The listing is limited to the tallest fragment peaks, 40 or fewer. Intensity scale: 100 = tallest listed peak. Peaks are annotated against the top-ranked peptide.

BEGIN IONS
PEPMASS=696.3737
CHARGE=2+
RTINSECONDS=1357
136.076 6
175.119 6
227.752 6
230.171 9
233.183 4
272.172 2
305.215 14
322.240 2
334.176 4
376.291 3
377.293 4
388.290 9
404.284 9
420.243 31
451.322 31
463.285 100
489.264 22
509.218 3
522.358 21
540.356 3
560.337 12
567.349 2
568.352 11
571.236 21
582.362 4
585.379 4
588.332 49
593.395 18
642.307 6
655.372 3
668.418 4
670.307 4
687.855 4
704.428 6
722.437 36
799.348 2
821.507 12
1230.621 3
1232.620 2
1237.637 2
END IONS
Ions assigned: 305.215 tag ion | 420.243 b1 | 451.322 y1 | 522.358 y2 | 571.236 b2 | 593.395 y3 | 642.307 a3 | 670.307 b3 | 687.855 precursor-NH3 2+ | 704.428 y4-H2O | 722.437 y4 | 799.348 b4 | 821.507 y5
Candidate sequences:
1) (+304.21)-DC(+47.98)VEAAK(+304.21) (good)
Modified residues: a TMTpro tag on the N-terminus, trioxidation on C2 and a TMTpro tag on K7
Chemical formula: C45[13C]14H100N10[15N]4O21S
Precursor mass error: +5.0 ppm
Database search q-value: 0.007
Protein: Vigilin (HDLBP, Q00341)
Protein's organism: Homo sapiens

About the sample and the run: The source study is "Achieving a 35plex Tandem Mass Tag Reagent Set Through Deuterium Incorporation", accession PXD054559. The analysed material came from Homo sapiens. Conditions of this sample: material: cells. Protein cleavage by trypsin. Acquired with HCD fragmentation.